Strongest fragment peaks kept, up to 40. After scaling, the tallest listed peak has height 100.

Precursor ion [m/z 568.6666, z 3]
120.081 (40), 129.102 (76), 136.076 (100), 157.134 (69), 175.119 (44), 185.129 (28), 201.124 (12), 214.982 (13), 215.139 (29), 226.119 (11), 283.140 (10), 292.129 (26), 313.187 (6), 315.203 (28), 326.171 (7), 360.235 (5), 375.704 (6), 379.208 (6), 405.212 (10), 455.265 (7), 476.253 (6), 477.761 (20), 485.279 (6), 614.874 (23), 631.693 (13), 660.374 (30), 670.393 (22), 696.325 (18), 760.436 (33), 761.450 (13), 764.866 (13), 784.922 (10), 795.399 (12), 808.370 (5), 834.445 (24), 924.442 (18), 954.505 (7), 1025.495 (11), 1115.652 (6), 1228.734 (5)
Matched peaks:
* 120.081 = F immonium
* 129.102 = y1-H2O
* 136.076 = Y immonium
* 157.134 = a2
* 185.129 = b2
* 201.124 = y2-NH3
* 292.129 = int(YQ)
* 313.187 = int(QLA)
* 315.203 = y3
* 405.212 = int(LYQ)
* 476.253 = b4
* 614.874 = y11(2+)
* 660.374 = b6
* 670.393 = y12-NH3(2+)
* 760.436 = y13(2+)
* 1115.652 = y10
* 1228.734 = y11
Match: ALYQLAQKKPFTPAK, probable, 90%
Elemental formula: C81H130N20O20
Calculated mass: 1702.9770 Da
Precursor mass error: +0.6 ppm
Explained intensity: 63%
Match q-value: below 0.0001
Protein match: Phenylalanine--tRNA ligase alpha subunit (Farsa, Q8C0C7)
Position in protein: 335-349
Organism: Mus musculus
Observed mass: 1702.978 Da
Residues the ladder does not order: A1-L2, Y3-Q4, Q7-T12, P13-K15

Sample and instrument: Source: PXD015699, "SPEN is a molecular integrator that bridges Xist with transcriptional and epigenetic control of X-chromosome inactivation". Sample origin: Mus musculus. Nuclear extracts from 50 million cells, sonication and Benzonase digestion, overnight GFP-trap magnetic agarose immunoprecipitation, five washes. Experimental condition: material: nuclear extract; extract: GFP-trap immunoprecipitate. Proteolytic enzyme: trypsin. Mass spectrometer Q Exactive HF-X, fragmentation HCD.